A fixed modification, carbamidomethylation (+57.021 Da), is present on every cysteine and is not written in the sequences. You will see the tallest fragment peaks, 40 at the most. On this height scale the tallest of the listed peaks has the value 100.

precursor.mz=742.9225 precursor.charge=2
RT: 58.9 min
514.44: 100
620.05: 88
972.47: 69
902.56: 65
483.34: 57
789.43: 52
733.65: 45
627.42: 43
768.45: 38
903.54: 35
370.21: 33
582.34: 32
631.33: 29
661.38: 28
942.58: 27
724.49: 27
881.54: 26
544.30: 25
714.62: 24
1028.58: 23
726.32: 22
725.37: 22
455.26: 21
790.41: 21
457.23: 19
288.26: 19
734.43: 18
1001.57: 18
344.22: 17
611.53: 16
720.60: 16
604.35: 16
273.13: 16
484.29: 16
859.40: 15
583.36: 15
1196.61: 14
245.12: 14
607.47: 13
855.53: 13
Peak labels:
mz,ion
544.30,y5
631.33,y6 +S
768.45,y7 +H
881.54,y8 +L
1028.58,y9 +F
620.05,y11^2+ +PL
344.22,b3 +[Acetyl]-GFP
457.23,b4 +L
604.35,b5 +F
733.65,precursor-H2O^2+
Peptide: [Acetyl]-GFPLFLHSNLGLK [80%]
Neutral mass: 1483.830 Da

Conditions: Recorded for this sample: run type: standard; material: synthetic tryptic peptide pool. Data were collected with CID fragmentation on Orbitrap Fusion ETD. Fragment masses are of low resolution, good to about 0.5 m/z. Sample: chemically synthesised peptides.